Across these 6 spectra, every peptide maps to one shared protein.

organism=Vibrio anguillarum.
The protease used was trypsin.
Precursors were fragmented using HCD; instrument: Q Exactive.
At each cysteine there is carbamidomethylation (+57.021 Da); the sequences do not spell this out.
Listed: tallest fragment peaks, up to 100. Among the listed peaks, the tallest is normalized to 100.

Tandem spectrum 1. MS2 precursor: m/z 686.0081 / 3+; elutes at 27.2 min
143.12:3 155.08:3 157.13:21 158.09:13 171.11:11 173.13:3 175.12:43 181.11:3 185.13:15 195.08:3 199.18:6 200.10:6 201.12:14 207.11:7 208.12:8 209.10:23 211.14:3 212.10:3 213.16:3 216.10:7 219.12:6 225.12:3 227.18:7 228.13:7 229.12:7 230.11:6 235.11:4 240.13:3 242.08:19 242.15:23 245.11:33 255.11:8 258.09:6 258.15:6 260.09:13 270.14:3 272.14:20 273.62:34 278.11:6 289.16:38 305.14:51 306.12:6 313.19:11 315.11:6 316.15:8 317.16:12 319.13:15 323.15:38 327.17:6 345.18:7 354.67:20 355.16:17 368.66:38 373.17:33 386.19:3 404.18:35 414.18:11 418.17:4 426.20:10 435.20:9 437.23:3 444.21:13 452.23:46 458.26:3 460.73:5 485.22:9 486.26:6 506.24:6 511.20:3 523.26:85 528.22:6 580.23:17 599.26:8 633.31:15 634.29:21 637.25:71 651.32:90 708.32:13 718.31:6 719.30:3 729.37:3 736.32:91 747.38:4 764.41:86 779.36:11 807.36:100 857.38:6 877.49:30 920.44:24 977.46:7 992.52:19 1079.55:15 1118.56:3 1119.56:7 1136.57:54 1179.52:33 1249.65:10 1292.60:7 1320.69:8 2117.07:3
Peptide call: HANPCGVALGSDILQAYNR
Confidence: 99%
Other candidates: -
Explained peaks:
ion	m/z
y1	175.12
y2	289.16
y3	452.23
y4	523.26
y5	651.32
y6	764.41
y7	877.49
y8	992.52
y9	1079.55
y10	1136.57
y11	1249.65
y12	1320.69
b2	209.10
b3	323.15
b5	580.23
b6	637.25
b6 2+	319.13
b7	736.32
b7 2+	368.66
b8	807.36
b8 2+	404.18
b9	920.44
b9 2+	460.73
b10	977.46
b12	1179.52
b13	1292.60
y1-NH3	158.09
y2-NH3	272.14
y3-NH3	435.20
y4-NH3	506.24
y5-NH3	634.29
y6-NH3	747.38
y10-H2O	1118.56
b3-H2O	305.14
b3-NH3	306.12
b7-H2O	718.31
b7-NH3	719.30
a2	181.11
a7	708.32
a8	779.36
VA-CO internal	143.12
AL-CO internal	157.13
VA internal	171.11
AL internal	185.13
IL-CO internal	199.18
QA internal	200.10
DI-CO internal	201.12
AY-CO internal	207.11
NP internal	212.10
IL internal	227.18
GVA internal	228.13
DI internal	229.12
AY internal	235.11
LGS-H2O internal	240.13
GSD-H2O internal	242.08
LQ internal	242.15
PC internal	258.09
LGS internal	258.15
GSD internal	260.09
YN internal	278.11
LQA internal	313.19
PCG internal	315.11
SDI internal	316.15
LGSD internal	373.17
PCGV internal	414.18
PCGVA internal	485.22

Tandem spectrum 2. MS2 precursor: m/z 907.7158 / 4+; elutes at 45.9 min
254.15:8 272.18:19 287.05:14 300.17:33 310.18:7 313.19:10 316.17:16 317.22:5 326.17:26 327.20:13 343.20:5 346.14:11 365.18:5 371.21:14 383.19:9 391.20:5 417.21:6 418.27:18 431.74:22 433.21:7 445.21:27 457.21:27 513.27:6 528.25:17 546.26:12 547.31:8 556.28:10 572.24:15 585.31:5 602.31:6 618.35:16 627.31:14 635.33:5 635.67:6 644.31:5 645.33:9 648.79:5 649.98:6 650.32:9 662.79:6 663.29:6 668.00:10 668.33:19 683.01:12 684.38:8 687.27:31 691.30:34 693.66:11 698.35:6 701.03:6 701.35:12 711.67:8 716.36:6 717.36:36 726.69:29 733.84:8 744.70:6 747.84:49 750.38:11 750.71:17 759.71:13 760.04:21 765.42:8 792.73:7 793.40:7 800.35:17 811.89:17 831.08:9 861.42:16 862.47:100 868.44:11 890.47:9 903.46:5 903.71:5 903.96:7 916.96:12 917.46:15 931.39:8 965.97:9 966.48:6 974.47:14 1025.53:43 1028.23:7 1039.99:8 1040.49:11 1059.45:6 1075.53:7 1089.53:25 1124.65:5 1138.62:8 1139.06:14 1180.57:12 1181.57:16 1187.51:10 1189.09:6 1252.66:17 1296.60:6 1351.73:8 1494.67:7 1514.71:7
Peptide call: RGQDDDIMQQHGIKPIDMVVVNLYPFAETVAK
Confidence: 99%
Other candidates: -
Explained peaks:
ion	m/z
y3	317.22
y4	418.27
y5	547.31
y6	618.35
y7	765.42
y8	862.47
y8 2+	431.74
y9	1025.53
y9 2+	513.27
y10	1138.62
y11	1252.66
y12	1351.73
b4	457.21
b5	572.24
b6	687.27
b7	800.35
b8	931.39
b9	1059.45
b10	1187.51
b11 2+	662.79
b12 2+	691.30
b13	1494.67
b13 2+	747.84
b14 2+	811.89
b16 2+	916.96
b17 2+	974.47
b17 3+	649.98
b18 2+	1039.99
b18 3+	693.66
b19 2+	1089.53
b19 3+	726.69
b20 2+	1139.06
b20 3+	759.71
b21 3+	792.73
b23 3+	868.44
b17-NH3 2+	965.97
parent-NH3 4+	903.46
VVN internal	313.19
PFA internal	316.17
PID internal	326.17
VNL internal	327.20
DMV internal	346.14
NLY internal	391.20
DMVV internal	445.21
PFAET internal	546.26
PIDMV internal	556.28
PFAETV internal	645.33
b17 3+ iso1	650.32
b11 2+ iso1	663.29
b20 3+ iso1	760.04
parent-NH3 4+ iso1	903.71
parent-NH3 4+ iso2	903.96
b16 2+ iso1	917.46
b18 2+ iso1	1040.49

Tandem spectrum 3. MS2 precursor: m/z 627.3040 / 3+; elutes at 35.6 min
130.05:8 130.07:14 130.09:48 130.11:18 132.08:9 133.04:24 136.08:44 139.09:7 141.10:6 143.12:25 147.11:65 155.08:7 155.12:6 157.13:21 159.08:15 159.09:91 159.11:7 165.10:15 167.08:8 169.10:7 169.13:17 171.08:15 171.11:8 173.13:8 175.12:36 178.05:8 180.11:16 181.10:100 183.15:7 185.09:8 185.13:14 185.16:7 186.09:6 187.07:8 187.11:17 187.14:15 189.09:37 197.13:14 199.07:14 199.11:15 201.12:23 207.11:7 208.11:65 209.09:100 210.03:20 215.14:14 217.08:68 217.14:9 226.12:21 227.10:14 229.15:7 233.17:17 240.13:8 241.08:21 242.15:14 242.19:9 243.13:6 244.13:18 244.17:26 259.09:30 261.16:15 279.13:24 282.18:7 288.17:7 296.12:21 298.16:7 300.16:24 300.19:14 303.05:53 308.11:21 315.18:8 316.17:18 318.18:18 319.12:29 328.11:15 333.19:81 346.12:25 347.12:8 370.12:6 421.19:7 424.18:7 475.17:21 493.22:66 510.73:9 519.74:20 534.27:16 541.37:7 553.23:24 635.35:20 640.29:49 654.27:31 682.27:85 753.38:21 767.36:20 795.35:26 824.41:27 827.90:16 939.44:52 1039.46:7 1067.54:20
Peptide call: QPSEEEIKDALFCWK
Confidence: 99%
Other candidates: -
Explained peaks:
ion	m/z
y1	147.11
y2	333.19
y3	493.22
y4	640.29
y5	753.38
y6	824.41
y7	939.44
y8	1067.54
y8 2+	534.27
y13 2+	827.90
b2	226.12
y1-NH3	130.09
y2-H2O	315.18
y2-NH3	316.17
b2-H2O	208.11
b2-NH3	209.09
b3-NH3	296.12
b4-H2O	424.18
b5-H2O	553.23
b6-H2O	682.27
b7-H2O	795.35
b9-NH3	1039.46
b9-H2O 2+	519.74
AL-CO internal	157.13
DA-CO internal	159.08
PS-H2O internal	167.08
PS internal	185.09
AL internal	185.13
DA internal	187.07
SE-CO internal	189.09
SE-H2O internal	199.07
EI-CO internal	215.14
SE internal	217.08
LF-CO internal	233.17
EE-H2O internal	241.08
IK internal	242.19
EI internal	243.13
KD internal	244.13
EE internal	259.09
LF internal	261.16
DAL internal	300.16
FC internal	308.11
CW-CO internal	319.12
SEE-H2O internal	328.11
SEE internal	346.12
CW internal	347.12
LFC internal	421.19
SEEE internal	475.17
immonium C(cam)	133.04
immonium W	159.09

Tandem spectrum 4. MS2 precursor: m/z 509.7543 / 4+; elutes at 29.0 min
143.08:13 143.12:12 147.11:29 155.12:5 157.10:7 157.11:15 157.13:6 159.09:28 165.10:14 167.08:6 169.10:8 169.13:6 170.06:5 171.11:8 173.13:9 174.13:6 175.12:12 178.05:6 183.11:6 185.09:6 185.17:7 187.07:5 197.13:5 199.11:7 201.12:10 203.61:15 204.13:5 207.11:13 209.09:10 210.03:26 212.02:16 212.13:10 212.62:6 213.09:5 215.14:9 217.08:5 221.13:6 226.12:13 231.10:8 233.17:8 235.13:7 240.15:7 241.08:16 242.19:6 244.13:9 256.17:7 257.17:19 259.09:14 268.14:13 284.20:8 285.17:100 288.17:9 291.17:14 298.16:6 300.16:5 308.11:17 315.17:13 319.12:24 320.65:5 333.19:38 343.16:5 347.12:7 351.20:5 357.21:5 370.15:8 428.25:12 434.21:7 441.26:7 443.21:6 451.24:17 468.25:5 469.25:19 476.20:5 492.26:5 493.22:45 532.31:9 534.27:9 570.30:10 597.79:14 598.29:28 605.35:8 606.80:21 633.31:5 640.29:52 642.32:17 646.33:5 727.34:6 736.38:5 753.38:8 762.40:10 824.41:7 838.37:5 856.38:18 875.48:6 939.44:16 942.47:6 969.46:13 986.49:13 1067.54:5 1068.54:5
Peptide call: RQPSEEEIKDALFCWK
Confidence: 99%
Other candidates: -
Explained peaks:
ion	m/z
y1	147.11
y2	333.19
y3	493.22
y4	640.29
y4 2+	320.65
y5	753.38
y6	824.41
y7	939.44
y8	1067.54
y8 2+	534.27
b2	285.17
b4	469.25
b4 2+	235.13
b5	598.29
b6	727.34
b7	856.38
b8	969.46
b10 2+	606.80
b11 2+	642.32
y3-NH3	476.20
y10-H2O 2+	646.33
b2-NH3	268.14
b4-H2O	451.24
b7-H2O	838.37
b10-H2O 2+	597.79
b11-H2O 2+	633.31
a2	257.17
a4	441.26
a5	570.30
PS-CO internal	157.10
PS-H2O internal	167.08
PS internal	185.09
DA internal	187.07
SE internal	217.08
QP internal	226.12
EE-CO internal	231.10
EE-H2O internal	241.08
IK internal	242.19
KD internal	244.13
EE internal	259.09
DAL internal	300.16
FC internal	308.11
KDA internal	315.17
CW-CO internal	319.12
CW internal	347.12
IKD internal	357.21
IKDA internal	428.25
immonium W	159.09
y8 iso1	1068.54

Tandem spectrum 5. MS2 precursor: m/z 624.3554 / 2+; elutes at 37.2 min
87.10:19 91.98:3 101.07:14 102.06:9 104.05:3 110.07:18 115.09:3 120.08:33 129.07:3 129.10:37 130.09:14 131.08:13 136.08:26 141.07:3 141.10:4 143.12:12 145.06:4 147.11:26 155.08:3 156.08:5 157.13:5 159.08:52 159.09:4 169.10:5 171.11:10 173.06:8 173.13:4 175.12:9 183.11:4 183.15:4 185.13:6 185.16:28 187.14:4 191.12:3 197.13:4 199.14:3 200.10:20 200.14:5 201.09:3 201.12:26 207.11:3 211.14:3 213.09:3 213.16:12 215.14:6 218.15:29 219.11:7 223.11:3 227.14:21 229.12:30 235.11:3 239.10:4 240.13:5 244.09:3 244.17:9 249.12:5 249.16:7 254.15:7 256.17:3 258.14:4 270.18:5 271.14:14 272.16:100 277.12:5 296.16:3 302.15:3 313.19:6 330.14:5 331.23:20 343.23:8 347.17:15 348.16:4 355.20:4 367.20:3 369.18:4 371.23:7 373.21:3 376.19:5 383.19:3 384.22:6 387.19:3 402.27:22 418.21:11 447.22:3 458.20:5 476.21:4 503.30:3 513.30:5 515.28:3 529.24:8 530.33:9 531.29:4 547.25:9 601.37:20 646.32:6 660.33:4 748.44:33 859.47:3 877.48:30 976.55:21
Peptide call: TGIVEFAQALAK
Confidence: 99%
Other candidates: -
Explained peaks:
ion	m/z
y1	147.11
y2	218.15
y3	331.23
y4	402.27
y5	530.33
y6	601.37
y7	748.44
y8	877.48
y9	976.55
b2	159.08
b3	272.16
b4	371.23
y1-H2O	129.10
y1-NH3	130.09
y2-H2O	200.14
y2-NH3	201.12
y5-NH3	513.30
y8-H2O	859.47
b2-H2O	141.07
b3-H2O	254.15
a2	131.08
a3	244.17
a4	343.23
GI-CO internal	143.12
AL-CO internal	157.13
GI internal	171.11
AL internal	185.13
IV-CO internal	185.16
FA-CO internal	191.12
AQ internal	200.10
IV internal	213.16
FA internal	219.11
VE internal	229.12
EF-CO internal	249.12
ALA internal	256.17
GIV internal	270.18
AQA internal	271.14
EF internal	277.12
QAL internal	313.19
EFA-H2O internal	330.14
FAQ internal	347.17
EFA internal	348.16
VEF internal	376.19
AQAL internal	384.22
FAQA internal	418.21
VEFA internal	447.22
EFAQ internal	476.21
immonium Q	101.07
immonium E	102.06
immonium F	120.08

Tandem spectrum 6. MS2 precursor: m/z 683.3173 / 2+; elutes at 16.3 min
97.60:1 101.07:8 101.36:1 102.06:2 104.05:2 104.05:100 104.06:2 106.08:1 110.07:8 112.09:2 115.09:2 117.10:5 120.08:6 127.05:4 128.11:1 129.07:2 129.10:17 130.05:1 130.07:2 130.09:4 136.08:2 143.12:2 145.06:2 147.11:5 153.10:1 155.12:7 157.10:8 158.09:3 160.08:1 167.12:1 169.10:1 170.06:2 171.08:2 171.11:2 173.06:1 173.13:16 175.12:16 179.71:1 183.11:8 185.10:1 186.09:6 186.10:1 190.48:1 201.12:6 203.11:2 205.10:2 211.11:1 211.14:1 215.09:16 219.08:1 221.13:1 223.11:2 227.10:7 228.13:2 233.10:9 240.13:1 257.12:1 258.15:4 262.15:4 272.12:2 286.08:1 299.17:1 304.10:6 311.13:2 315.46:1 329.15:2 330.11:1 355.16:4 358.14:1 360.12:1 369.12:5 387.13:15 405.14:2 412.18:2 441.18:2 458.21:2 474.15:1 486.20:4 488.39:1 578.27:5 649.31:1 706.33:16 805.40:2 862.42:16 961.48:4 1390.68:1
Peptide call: GDMTVGVGAGQMSR
Confidence: 99%
Other candidates: -
Explained peaks:
ion	m/z
y1	175.12
y2	262.15
y5	578.27
y6	649.31
y7	706.33
y8	805.40
y9	862.42
y10	961.48
b2	173.06
b3	304.10
b4	405.14
y1-NH3	158.09
b3-H2O	286.08
b4-H2O	387.13
b5-H2O	486.20
a2	145.06
GA internal	129.07
VG-CO internal	129.10
VG internal	157.10
TV-CO internal	173.13
TV-H2O internal	183.11
GQ internal	186.09
TV internal	201.12
MT-CO internal	205.10
MT-H2O internal	215.09
MS internal	219.08
VGA internal	228.13
MT internal	233.10
TVG-H2O internal	240.13
AGQ internal	257.12
TVG internal	258.15
immonium Q	101.07
immonium M	104.05
immonium R-NH3	112.09

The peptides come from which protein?
Bifunctional purine biosynthesis protein PurH (purH, A0ABD4QY43).

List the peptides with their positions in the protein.
TGIVEFAQALAK (18-29), RGQDDDIMQQHGIKPIDMVVVNLYPFAETVAK (83-114), HANPCGVALGSDILQAYNR (295-313), RQPSEEEIKDALFCWK (414-429), QPSEEEIKDALFCWK (415-429), GDMTVGVGAGQMSR (444-457).

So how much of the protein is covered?
Coverage by residue: 93 of 536 (17%).